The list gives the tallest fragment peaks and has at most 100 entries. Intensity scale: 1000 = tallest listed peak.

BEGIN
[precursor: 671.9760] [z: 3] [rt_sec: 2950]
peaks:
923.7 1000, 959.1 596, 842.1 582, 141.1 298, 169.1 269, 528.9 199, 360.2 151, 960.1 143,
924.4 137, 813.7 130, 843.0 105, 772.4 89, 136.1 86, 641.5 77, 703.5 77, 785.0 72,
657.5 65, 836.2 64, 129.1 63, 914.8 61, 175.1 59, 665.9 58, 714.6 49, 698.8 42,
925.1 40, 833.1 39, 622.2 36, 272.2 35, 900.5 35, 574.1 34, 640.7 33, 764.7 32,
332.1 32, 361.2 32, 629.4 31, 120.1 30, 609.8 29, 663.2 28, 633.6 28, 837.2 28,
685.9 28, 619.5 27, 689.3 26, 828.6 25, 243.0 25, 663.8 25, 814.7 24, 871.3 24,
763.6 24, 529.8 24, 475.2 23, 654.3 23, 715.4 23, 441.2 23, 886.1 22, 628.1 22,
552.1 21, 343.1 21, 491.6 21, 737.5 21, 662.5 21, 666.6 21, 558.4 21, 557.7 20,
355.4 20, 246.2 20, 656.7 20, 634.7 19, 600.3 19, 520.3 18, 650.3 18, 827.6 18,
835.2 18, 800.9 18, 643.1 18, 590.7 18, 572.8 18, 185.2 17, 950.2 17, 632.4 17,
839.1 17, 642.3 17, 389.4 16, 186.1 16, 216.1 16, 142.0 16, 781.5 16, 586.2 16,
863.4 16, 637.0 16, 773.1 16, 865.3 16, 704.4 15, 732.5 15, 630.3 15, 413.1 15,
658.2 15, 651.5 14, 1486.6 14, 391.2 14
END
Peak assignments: y1 = 175.1; y3 = 360.2; y4 = 475.2; y6 = 737.5; y7 = 900.5; y8++ = 528.9; y11++ = 703.5; y12++ = 785.0; y13++ = 813.7; y14++ = 842.1; y15++ = 923.7; y16++ = 959.1; b2 = 169.1; b3 = 332.1; b7 = 772.4; b10++ = 557.7; y3-NH3 = 343.1; a2 = 141.1; immonium Y = 136.1
Rank 1: PAYGGYYADRYYVDNAR
Est. probability: 0.99
Modified residues: none | Elemental formula: C92H124N24O28 | Precursor mass error: +2.2 ppm | Intensity explained: 61% | Measured neutral mass: 2012.906 Da | Peptide ends: one end was not made by the enzyme | Order not shown by the fragments: A8-D9, Y12-V13, N15-A16

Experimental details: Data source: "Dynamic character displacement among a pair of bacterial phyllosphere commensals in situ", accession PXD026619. The study's record names Rhizobium sp. Leaf68 and Sphingomonas sp. Leaf257. The protein sample was treated with trypsin for digestion. Instrument: Orbitrap Fusion, HCD. Expect fragment mass errors of up to 0.5 m/z.